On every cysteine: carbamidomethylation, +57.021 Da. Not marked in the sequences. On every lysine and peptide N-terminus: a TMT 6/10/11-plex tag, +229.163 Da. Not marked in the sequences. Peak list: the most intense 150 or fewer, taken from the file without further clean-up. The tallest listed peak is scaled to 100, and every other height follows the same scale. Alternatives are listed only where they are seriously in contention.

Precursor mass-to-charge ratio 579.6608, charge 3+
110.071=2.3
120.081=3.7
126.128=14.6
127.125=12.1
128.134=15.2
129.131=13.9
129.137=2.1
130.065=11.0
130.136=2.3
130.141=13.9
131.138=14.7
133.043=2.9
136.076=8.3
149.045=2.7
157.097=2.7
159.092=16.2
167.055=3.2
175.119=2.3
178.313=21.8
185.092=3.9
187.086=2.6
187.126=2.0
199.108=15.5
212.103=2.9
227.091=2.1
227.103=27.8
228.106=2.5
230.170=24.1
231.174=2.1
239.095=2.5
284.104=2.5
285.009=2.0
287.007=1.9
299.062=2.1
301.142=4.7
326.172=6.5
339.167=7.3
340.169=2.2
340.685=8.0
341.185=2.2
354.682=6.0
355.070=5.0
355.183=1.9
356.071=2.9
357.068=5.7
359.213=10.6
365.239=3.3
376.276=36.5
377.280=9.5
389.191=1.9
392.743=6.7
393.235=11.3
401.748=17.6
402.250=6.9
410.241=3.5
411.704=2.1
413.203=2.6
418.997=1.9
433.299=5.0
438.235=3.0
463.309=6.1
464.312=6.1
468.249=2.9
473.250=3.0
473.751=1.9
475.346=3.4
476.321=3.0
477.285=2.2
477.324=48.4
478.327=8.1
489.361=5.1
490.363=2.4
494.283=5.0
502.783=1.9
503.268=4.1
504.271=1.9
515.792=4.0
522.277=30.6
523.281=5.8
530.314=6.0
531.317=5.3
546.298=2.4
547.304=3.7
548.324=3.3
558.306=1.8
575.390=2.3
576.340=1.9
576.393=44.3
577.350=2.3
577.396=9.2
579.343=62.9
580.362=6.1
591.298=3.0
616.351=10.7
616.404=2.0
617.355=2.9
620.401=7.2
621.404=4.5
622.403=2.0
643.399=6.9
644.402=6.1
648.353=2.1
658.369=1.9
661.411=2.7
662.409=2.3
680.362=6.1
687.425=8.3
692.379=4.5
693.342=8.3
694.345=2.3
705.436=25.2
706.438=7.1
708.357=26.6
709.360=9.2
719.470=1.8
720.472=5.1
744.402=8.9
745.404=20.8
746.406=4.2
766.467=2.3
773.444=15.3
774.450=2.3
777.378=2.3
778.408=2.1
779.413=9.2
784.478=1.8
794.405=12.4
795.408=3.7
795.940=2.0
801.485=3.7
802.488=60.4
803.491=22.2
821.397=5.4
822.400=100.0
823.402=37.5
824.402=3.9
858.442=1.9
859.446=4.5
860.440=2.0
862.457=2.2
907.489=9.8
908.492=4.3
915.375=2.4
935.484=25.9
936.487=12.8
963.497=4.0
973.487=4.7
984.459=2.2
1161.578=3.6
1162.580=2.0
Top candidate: EYWNLPEVTK [99%]
Formula: C76[13C]8H127N15[15N]2O22
Monoisotopic mass: 1735.9551 Da
Mass error: +3.2 ppm
Backbone bonds with an ion: 9 of 9
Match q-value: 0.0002
Residues whose order the peaks leave open: none
Peak assignments: y1+ = 376.28 | y2+ = 477.32 | y3+ = 576.39 | y4+ = 705.44 | y5+ = 802.49 | y5++ = 401.75 | b1+ = 359.21 | b2+ = 522.28 | b3+ = 708.36 | b4+ = 822.40 | b5+ = 935.48 | b7+ = 1161.58 | y4-H2O+ = 687.43 | y5-H2O+ = 784.48 | y5-H2O++ = 392.74 | y5-NH3++ = 393.24 | a2+ = 494.28 | a3+ = 680.36 | a4+ = 794.41 | a5+ = 907.49 | int(PE-CO) = 199.11 | int(PE) = 227.10 | int(PEV) = 326.17 | immonium Y = 136.08 | immonium W = 159.09 | tag ion = 230.17 | reporter ion = 126.13 | reporter ion = 127.13 | reporter ion = 128.13 | reporter ion = 129.13 | reporter ion = 129.14 | reporter ion = 130.14 | reporter ion = 130.14 | reporter ion = 131.14 | int(PE) isotope = 228.11 | tag ion isotope = 231.17 | y1+ isotope = 377.28 | y5++ isotope = 402.25 | y2+ isotope = 478.33 | b2+ isotope = 523.28 | y3+ isotope = 577.40 | y4+ isotope = 706.44 | b3+ isotope = 709.36 | a4+ isotope = 795.41 | y5+ isotope = 803.49 | b4+ isotope = 823.40 | b4+ 2nd isotope = 824.40 | a5+ isotope = 908.49 | b5+ isotope = 936.49 | b7+ isotope = 1162.58

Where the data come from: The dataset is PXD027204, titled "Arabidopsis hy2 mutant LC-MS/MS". Source organism: Arabidopsis thaliana. Sample conditions: strain: Col-4; material: seedlings; genotype: wild type; medium: half-strength Murashige and Skoog, 1% sucrose, agar; fraction: 5. For digestion, trypsin was used. Spectra from Orbitrap Fusion Lumos, fragmentation method HCD.